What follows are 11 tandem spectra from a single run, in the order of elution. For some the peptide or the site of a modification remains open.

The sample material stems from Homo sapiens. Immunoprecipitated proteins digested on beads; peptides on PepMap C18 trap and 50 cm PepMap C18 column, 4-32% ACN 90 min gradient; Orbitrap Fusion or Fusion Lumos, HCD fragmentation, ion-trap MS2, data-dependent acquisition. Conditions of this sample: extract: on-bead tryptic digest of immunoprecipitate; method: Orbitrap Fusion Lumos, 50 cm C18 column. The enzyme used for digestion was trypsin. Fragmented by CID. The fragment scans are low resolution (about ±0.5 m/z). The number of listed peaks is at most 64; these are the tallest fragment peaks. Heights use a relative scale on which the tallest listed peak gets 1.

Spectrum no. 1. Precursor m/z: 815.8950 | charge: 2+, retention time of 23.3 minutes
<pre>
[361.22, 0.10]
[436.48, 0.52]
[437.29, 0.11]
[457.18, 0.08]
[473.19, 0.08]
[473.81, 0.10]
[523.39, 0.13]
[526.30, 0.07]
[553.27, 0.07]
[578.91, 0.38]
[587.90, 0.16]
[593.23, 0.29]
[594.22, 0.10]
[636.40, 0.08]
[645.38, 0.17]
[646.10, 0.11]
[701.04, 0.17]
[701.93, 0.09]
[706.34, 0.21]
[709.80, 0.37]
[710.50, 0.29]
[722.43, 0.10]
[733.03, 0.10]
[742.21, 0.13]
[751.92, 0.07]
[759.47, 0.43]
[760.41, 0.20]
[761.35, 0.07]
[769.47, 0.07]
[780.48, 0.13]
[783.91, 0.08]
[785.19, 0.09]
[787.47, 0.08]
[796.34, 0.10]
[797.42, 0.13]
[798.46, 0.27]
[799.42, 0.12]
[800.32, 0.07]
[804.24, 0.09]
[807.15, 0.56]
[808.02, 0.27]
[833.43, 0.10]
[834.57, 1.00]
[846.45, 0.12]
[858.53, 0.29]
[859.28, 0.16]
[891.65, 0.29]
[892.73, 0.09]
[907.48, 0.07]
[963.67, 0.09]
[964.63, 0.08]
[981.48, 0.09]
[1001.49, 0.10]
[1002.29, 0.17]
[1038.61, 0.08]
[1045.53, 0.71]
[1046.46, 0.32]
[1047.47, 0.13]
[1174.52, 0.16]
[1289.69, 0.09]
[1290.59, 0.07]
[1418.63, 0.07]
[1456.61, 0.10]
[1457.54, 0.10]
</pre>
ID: IVEDEPNKICEADR
Certainty: fairly confident, 90%
Matched peaks: 834.57 [y7] | 1045.53 [y9] | 807.15 [parent-H2O^2] | 759.47 [y13^2] | 578.91 [y10-H2O^2] | 709.80 [y12^2] | 1046.46 [y9 13C] | 593.23 [y5] | 706.34 [y6] | 645.38 [y11^2] | 1174.52 [y10] | 587.90 [y10^2] | 523.39 [y9^2] | 797.42 [b7] | 1457.54 [b13 13C] | 361.22 [y3] | 1456.61 [b13] | 594.22 [y5 13C] | 1289.69 [y11] | 1038.61 [b9] | 457.18 [b4] | 473.19 [y4-NH3] | 1418.63 [y12] | 907.48 [b8-H2O] | 769.47 [a7] | 1290.59 [y11 13C]

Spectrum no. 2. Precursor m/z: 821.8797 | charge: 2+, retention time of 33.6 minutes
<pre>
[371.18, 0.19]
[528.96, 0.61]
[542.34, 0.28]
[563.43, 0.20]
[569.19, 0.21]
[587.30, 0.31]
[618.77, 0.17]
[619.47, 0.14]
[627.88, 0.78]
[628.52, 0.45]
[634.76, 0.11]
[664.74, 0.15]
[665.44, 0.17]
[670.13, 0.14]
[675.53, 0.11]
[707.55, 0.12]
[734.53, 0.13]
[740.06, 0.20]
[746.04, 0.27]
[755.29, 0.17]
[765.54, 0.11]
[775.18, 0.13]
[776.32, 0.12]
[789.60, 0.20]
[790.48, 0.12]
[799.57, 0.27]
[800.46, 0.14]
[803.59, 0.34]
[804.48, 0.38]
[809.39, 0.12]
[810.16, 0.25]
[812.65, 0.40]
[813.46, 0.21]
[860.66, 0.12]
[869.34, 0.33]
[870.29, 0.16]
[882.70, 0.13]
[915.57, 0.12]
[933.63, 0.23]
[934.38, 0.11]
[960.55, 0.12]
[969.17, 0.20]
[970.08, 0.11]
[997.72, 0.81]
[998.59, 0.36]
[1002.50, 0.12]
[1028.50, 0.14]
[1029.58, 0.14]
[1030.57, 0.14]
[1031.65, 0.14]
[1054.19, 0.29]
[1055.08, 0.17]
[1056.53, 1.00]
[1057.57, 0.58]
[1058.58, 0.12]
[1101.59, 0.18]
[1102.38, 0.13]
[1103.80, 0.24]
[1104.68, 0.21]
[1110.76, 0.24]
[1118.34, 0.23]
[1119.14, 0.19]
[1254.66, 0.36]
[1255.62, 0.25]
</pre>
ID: GDSEPTPGCSGLGPGGVR
Certainty: fairly confident, 90%
Matched peaks: 1056.53 [y12] | 627.88 [y14^2] | 528.96 [y12^2] | 1057.57 [y12 13C] | 812.65 [parent-H2O^2] | 1254.66 [y14] | 587.30 [b6] | 542.34 [y6] | 799.57 [y9] | 569.19 [b6-H2O] | 371.18 [b4-H2O] | 1101.59 [b12] | 800.46 [y9 13C]

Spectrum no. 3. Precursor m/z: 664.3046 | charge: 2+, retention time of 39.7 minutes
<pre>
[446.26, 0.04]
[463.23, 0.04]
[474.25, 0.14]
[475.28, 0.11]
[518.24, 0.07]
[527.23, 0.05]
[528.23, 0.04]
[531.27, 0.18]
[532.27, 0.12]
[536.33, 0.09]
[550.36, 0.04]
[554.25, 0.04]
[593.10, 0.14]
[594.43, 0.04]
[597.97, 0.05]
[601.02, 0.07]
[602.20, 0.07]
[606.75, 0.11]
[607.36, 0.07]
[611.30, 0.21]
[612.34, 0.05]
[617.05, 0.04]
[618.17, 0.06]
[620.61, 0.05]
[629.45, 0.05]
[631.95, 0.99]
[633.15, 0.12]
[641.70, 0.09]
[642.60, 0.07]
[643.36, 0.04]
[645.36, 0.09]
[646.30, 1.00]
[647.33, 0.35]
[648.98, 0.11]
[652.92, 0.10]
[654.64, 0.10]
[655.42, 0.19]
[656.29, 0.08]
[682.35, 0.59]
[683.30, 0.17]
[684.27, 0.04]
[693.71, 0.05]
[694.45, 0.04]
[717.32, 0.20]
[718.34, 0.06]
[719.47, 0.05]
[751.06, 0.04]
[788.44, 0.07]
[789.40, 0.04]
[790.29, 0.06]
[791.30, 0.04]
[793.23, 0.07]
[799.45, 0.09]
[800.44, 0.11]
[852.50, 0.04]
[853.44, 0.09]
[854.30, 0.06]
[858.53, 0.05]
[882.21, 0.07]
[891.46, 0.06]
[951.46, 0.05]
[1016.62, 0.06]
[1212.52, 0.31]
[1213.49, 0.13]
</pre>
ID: FQTYAAPSM[Oxidation]AQP
Certainty: fairly confident, 90%
Modified residues: oxidation on M9 | Matched intensity: 45%
Matched peaks: 646.30 [y6] | 682.35 [b6] | 647.33 [y6 13C] | 1212.52 [b11] | 611.30 [b5] | 717.32 [y7] | 655.42 [parent-H2O^2] | 531.27 [y5-H2O] | 683.30 [b6 13C] | 1213.49 [b11 13C] | 788.44 [y8] | 718.34 [y7 13C] | 612.34 [b5 13C] | 951.46 [y9] | 789.40 [y8 13C]

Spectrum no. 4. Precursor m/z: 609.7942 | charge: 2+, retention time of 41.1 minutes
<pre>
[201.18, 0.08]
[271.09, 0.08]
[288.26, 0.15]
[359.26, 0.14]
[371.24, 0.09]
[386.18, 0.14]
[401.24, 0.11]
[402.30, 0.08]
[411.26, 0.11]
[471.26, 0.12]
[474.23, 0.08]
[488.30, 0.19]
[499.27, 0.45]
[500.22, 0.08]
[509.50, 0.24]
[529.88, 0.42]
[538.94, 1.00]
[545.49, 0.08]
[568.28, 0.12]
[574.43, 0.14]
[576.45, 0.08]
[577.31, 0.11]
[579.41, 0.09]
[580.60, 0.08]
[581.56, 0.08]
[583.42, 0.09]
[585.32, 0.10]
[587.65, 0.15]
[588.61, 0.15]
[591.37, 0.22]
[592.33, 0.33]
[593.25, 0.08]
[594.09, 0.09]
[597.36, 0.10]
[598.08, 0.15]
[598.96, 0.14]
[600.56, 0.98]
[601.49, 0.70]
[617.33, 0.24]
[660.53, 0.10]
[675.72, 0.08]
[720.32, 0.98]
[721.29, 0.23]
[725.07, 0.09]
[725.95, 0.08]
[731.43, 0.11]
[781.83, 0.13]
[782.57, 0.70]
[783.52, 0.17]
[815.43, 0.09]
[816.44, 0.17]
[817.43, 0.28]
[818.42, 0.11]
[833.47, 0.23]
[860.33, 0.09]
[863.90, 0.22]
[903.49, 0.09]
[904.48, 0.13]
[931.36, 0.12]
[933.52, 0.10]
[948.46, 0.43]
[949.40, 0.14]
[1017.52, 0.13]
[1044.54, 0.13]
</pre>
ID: AAQDLCEEALR
Certainty: fairly confident, 90%
Matched peaks: 538.94 [y9^2] | 600.56 [parent-H2O^2] | 720.32 [y6] | 499.27 [b5] | 948.46 [y8] | 529.88 [y9-H2O^2] | 617.33 [y5] | 833.47 [y7] | 721.29 [y6 13C] | 488.30 [y4] | 816.44 [y7-NH3] | 288.26 [y2] | 359.26 [y3] | 574.43 [y10^2] | 949.40 [y8 13C] | 386.18 [b4] | 1044.54 [b10] | 471.26 [y4-NH3 or a5] | 931.36 [b9] | 731.43 [b7] | 585.32 [b6-NH3] | 860.33 [b8] | 815.43 [y7-H2O] | 271.09 [b3] | 500.22 [b5 13C]

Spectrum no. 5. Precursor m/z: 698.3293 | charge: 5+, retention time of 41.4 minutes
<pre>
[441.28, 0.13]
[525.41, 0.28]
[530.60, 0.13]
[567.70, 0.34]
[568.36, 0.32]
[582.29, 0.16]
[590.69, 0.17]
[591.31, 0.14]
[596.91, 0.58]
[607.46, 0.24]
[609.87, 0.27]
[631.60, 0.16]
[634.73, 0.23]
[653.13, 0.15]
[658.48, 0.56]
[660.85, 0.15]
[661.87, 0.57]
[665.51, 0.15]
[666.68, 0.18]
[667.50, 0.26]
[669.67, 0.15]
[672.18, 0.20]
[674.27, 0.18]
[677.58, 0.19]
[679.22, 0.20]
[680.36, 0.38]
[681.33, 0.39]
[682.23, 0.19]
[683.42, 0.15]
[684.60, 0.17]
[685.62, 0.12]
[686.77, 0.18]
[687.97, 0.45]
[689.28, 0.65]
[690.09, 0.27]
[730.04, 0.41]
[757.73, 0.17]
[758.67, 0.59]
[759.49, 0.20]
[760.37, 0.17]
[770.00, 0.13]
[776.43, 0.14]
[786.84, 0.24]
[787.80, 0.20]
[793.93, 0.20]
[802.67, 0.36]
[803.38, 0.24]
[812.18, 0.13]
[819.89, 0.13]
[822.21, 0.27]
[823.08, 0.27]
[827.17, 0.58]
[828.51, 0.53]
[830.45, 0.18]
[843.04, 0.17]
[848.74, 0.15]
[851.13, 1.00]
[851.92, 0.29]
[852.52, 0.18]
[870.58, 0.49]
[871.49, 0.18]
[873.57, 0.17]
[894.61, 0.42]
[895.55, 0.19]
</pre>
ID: LGHAGGNQSDASHLLNQSGGAGEDCQIFSTPGHPK
Certainty: fairly confident, 90%
Matched peaks: 851.13 [y17^2 or b17^2] | 596.91 [y18^3 or b18^3] | 658.48 [b21^3] | 870.58 [y8] | 894.61 [y18^2 or b18^2] | 730.04 [b15^2 or y13^2] | 567.70 [y17^3 or b17^3] | 871.49 [y8 13C]

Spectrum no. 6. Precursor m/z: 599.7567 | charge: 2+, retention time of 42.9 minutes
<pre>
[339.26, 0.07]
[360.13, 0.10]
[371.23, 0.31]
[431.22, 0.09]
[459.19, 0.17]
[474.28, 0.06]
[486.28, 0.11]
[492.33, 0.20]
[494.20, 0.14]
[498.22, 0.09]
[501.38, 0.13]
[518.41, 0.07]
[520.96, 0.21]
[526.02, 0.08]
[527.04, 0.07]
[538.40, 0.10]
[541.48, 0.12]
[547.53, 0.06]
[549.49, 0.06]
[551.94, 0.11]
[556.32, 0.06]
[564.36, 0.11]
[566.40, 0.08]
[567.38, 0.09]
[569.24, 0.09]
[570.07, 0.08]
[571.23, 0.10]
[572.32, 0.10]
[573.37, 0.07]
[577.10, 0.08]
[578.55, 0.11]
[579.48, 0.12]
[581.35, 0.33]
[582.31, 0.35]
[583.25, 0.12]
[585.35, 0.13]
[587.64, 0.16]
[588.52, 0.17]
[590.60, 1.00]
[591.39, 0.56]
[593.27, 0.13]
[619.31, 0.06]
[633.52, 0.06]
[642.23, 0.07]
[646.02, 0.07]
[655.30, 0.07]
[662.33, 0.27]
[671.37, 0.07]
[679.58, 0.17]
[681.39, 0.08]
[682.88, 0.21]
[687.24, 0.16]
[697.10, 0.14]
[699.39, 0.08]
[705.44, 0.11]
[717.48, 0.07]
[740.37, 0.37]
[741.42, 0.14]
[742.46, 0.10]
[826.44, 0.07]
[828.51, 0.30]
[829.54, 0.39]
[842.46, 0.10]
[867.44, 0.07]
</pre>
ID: DEDVFVCESR
Certainty: fairly confident, 90%
Matched peaks: 590.60 [parent-H2O^2] | 740.37 [y6] | 459.19 [b4] | 687.24 [b6-H2O] | 741.42 [y6 13C] | 494.20 [y4] | 593.27 [y5] | 705.44 [b6] | 360.13 [b3] | 431.22 [a4]

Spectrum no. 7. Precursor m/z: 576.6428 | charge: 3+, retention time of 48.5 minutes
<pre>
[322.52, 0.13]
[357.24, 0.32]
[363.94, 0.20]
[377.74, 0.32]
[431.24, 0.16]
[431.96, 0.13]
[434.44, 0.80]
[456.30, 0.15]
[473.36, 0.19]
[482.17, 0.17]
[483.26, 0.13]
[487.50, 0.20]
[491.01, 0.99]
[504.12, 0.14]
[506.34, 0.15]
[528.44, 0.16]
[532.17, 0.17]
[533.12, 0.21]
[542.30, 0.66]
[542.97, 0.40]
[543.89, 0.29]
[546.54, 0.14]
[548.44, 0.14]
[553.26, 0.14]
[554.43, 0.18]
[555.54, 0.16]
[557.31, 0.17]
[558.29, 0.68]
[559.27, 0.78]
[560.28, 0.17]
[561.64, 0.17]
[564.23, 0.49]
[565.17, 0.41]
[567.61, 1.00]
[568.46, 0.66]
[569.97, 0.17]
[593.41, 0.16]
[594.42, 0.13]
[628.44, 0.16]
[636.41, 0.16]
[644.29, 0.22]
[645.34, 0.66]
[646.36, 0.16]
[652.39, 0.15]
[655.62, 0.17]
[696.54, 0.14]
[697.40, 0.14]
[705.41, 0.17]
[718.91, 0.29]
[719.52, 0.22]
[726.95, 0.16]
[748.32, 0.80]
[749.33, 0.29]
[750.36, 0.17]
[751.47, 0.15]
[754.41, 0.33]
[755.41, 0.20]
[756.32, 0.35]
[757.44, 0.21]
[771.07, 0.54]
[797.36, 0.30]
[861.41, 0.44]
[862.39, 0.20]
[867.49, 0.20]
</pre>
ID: VRGDINVLLCGDPGTAK
Certainty: fairly confident, 90%
Matched peaks: 491.01 [b9^2] | 434.44 [b8^2] | 748.32 [y8] | 542.30 [b10^2] | 645.34 [y7] | 861.41 [y9] | 756.32 [b15^2] | 754.41 [b7] | 377.74 [b7^2] | 749.33 [y8 13C] | 867.49 [b8] | 755.41 [b7 13C] | 862.39 [y9 13C] | 473.36 [y5] | 705.41 [b14^2] | 628.44 [b12^2] | 646.36 [y7 13C] | 431.24 [y9^2]

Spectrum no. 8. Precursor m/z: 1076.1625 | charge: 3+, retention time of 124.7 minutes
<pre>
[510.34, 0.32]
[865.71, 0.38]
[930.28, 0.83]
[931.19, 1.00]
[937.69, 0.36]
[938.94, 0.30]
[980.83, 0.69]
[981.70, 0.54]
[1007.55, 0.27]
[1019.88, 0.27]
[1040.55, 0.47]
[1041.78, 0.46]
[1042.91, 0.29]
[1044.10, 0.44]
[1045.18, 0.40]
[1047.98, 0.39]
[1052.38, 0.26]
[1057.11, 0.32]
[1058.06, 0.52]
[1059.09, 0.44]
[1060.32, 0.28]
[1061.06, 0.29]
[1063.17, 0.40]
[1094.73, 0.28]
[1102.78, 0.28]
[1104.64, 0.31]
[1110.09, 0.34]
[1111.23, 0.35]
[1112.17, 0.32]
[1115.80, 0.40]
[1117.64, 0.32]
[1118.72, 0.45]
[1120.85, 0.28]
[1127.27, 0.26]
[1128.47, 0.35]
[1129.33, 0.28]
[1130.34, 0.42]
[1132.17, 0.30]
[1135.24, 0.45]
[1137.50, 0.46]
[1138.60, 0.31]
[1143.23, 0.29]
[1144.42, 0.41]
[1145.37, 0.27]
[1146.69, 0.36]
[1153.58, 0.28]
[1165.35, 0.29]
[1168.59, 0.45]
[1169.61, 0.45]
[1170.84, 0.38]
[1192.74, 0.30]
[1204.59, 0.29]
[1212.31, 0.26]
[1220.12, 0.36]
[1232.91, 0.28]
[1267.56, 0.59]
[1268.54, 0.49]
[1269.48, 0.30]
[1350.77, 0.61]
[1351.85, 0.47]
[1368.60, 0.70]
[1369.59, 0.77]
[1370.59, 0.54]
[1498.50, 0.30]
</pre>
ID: AMFESQSEDELTPFDMSIQCIQSVYISK
Certainty: tentative, 60%
Other candidates: something unlisted - tentative, 40%
Matched peaks: 930.28 [y16^2 or b16^2] | 1368.60 [b12] | 980.83 [y17^2] | 1267.56 [b11] | 1268.54 [b11 13C] | 1040.55 [y9] | 1168.59 [y10] | 510.34 [y4]

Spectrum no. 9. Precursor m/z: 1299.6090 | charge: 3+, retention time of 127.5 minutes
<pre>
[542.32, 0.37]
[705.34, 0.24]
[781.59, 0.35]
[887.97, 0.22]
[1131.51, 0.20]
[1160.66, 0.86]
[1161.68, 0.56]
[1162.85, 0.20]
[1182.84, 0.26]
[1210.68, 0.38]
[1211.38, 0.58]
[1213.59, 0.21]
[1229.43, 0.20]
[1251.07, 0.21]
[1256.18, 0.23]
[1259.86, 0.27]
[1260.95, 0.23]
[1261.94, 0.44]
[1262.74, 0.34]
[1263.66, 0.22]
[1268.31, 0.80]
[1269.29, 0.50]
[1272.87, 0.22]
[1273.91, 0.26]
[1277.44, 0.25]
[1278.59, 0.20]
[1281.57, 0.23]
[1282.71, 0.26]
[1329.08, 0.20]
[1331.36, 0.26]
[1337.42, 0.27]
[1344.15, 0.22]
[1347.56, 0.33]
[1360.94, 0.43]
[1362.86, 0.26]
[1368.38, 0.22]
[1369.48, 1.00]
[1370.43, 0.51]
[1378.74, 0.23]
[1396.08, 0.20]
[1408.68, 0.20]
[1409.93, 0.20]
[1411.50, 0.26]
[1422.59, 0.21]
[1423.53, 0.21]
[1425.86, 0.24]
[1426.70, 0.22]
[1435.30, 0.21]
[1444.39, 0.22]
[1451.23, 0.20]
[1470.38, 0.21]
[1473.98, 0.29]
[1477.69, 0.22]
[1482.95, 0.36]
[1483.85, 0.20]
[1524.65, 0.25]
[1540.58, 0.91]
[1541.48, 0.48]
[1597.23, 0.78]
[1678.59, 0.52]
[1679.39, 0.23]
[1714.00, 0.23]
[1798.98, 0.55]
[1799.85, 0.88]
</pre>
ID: [+42.0106]-AGWNAYIDNLMADGTCQDAAIVGYKDSPSVWAAVPGK
Certainty: fairly confident, 90%
Matched peaks: 1369.48 [y27^2] | 1540.58 [y30^2] | 1160.66 [b10] | 1268.31 [y25^2] | 1597.23 [y31^2] | 1161.68 [b10 13C] | 1798.98 [b34^2] | 1678.59 [y32^2 or b31^2] | 1210.68 [y24^2] | 542.32 [y6 or b5] | 1482.95 [y29^2] | 781.59 [y15^2] | 1473.98 [y29-H2O^2] | 1362.86 [b12] | 705.34 [b6] | 1425.86 [y28^2] | 1714.00 [b32^2 or y33^2] | 1477.69 [b13] | 1213.59 [y12] | 1131.51 [y22^2]

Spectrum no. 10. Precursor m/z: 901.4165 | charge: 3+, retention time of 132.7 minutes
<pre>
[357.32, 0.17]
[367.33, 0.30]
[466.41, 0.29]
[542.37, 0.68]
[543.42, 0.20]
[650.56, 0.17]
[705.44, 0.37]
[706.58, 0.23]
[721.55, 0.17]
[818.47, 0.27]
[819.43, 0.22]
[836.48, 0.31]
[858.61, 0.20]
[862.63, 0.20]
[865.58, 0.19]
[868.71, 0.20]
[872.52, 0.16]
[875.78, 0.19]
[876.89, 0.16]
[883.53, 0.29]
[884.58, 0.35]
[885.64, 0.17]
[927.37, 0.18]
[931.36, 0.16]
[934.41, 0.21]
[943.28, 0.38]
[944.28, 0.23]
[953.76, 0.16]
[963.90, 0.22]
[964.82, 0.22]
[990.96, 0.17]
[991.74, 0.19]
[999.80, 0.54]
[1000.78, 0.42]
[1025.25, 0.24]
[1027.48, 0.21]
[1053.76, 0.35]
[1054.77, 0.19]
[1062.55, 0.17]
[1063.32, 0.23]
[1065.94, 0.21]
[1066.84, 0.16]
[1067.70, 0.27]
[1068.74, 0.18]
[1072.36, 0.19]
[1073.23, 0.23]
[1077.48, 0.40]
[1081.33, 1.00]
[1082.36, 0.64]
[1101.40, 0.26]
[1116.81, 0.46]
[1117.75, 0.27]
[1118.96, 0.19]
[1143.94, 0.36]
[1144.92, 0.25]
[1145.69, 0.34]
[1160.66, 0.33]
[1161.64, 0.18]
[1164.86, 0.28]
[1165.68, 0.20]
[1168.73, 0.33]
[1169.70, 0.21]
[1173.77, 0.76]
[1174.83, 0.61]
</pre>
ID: [+42.0106]-AGWNAYIDNLMADGTCQDAAIVGYK
Certainty: fairly confident, 90%
Matched peaks: 1081.33 [y20^2] | 1173.77 [y22^2] | 542.37 [b5] | 999.80 [y19^2] | 1116.81 [y21^2] | 943.28 [y18^2] | 705.44 [b6] | 1053.76 [b20-H2O^2] | 1160.66 [b10] | 1168.73 [y11] | 836.48 [y8] | 367.33 [y3] | 466.41 [y4] | 818.47 [b7 or b15^2] | 1067.70 [y10] | 1169.70 [y11 13C] | 543.42 [b5 13C] | 991.74 [b18^2] | 1068.74 [y10 13C] | 1161.64 [b10 13C] | 721.55 [y7] | 650.56 [y6] | 1062.55 [b20^2] | 357.32 [b3]

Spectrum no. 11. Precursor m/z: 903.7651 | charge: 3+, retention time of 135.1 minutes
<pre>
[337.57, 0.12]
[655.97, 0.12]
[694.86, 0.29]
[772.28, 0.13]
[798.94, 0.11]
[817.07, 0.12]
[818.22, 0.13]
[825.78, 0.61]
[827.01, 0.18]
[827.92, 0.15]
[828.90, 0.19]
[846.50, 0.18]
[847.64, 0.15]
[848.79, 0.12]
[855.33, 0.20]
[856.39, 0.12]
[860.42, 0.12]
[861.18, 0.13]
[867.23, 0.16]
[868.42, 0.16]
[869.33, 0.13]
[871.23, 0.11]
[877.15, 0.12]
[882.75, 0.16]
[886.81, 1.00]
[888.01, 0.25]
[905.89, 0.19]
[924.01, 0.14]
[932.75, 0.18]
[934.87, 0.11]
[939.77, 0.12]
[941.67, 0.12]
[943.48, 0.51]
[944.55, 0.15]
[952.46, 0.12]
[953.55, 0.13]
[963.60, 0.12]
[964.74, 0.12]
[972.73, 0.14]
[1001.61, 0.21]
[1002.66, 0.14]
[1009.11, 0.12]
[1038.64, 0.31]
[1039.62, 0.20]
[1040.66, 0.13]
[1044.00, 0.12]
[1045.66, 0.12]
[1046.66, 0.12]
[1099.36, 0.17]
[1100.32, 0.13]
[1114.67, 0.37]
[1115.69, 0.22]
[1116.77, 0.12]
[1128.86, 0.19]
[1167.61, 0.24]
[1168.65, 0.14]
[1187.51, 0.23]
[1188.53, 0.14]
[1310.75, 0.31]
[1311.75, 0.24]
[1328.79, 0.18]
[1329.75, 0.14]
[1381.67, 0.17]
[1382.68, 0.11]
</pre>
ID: AAEQILEDMITIDVENVMEDICSK
Certainty: fairly confident, 90%
Matched peaks: 1114.67 [b10] | 1038.64 [y9] | 1310.75 [b12-H2O or y23-H2O^2] | 1167.61 [y10] | 1115.69 [b10 13C] | 1001.61 [b9] | 855.33 [y15^2] | 1039.62 [y9 13C] | 1328.79 [b12] | 1099.36 [y19^2] | 1381.67 [y12] | 1168.65 [y10 13C] | 1329.75 [b12 13C] | 1002.66 [b9 13C] | 772.28 [b14^2] | 655.97 [b12-H2O^2] | 1382.68 [y12 13C]